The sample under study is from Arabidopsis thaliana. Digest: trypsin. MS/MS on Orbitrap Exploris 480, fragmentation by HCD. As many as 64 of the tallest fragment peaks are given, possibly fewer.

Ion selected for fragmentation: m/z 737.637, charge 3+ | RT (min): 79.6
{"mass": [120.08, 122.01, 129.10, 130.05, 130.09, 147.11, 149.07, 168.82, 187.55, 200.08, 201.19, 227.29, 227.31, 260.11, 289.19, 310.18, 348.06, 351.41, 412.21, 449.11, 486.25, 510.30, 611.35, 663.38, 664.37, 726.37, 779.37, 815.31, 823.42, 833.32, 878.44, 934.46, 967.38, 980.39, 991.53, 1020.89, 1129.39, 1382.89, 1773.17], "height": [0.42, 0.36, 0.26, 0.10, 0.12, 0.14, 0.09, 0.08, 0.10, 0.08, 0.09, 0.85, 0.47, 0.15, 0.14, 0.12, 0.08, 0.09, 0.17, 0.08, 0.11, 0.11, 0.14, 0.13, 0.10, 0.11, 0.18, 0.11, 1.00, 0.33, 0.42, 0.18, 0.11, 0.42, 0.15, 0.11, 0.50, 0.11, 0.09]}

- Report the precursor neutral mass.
  It is 2209.889 Da, since (m/z − 1.00728) × 3 gives that value.

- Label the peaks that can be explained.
  147.11 -> y1+ +K; 310.18 -> y2+ +Y; 510.30 -> y4+ +SL; 611.35 -> y5+ +T; 726.37 -> y6+ +D; 823.42 -> y7+ +P; 412.21 -> y7++; 833.32 -> b7+; 980.39 -> b8+ +F; 1129.39 -> b9+ +C[Methylthio]; 129.10 -> y1-H2O+; 130.09 -> y1-NH3+; 934.46 -> y8-NH3+; 815.31 -> b7-H2O+; 260.11 -> MQ internal; 120.08 -> imm(F)

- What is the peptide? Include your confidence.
  KTEEDDDFC[Methylthio]MQPDTSLYK
Assignment confidence: very strong, 99%

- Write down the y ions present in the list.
  y1, y2, y4, y5, y6 and y7.